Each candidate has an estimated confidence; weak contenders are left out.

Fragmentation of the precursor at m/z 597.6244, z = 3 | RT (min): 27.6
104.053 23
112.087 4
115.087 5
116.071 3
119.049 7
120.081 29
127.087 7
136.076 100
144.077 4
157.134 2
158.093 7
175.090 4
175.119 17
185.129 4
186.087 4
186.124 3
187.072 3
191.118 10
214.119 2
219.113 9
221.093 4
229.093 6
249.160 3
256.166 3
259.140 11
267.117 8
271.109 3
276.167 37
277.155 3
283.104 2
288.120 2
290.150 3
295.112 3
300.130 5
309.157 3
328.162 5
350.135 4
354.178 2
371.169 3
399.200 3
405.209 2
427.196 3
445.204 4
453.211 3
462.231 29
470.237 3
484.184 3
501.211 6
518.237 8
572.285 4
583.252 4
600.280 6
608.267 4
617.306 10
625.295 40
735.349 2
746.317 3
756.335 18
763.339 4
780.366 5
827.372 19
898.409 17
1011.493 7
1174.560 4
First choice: FAANNVYLAAMYGETR
Est. probability: 99%
Modifications: none | Chemical formula: C80H119N21O24S | Calculated mass: 1789.8458 Da | Error: +3.1 ppm | Bond coverage: 13 of 15 | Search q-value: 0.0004 | Precursor neutral mass: 1789.851 Da | Stretches of unproven order: F1-A2
Explained peaks:
- imm(M), 104.053
- imm(R-NH3), 112.087
- imm(F), 120.081
- imm(Y), 136.076
- LA-CO internal, 157.134
- y(1)-NH3, 158.093
- y(1), 175.119
- LA internal, 185.129
- AN internal, 186.087
- NV-CO internal, 186.124
- GE internal, 187.072
- a(2), 191.118
- NV internal, 214.119
- b(2), 219.113
- YG internal, 221.093
- NN internal, 229.093
- YL-CO internal, 249.160
- LAA internal, 256.166
- y(2)-NH3, 259.140
- MY-CO internal, 267.117
- y(2), 276.167
- YL internal, 277.155
- GET internal, 288.120
- b(3), 290.150
- MY internal, 295.112
- ANN internal, 300.130
- NNV internal, 328.162
- YGE internal, 350.135
- AANN internal, 371.169
- ANNV internal, 399.200
- y(3), 405.209
- y(4)-NH3, 445.204
- y(4), 462.231
- b(5)-NH3, 501.211
- b(5), 518.237
- b(6)-NH3, 600.280
- y(5)-NH3, 608.267
- b(6), 617.306
- y(5), 625.295
- y(6), 756.335
- b(7)-NH3, 763.339
- b(7), 780.366
- y(7), 827.372
- y(8), 898.409
- y(9), 1011.493
- y(10), 1174.560

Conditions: Proteins were cut into peptides with trypsin. Data acquired on Q Exactive.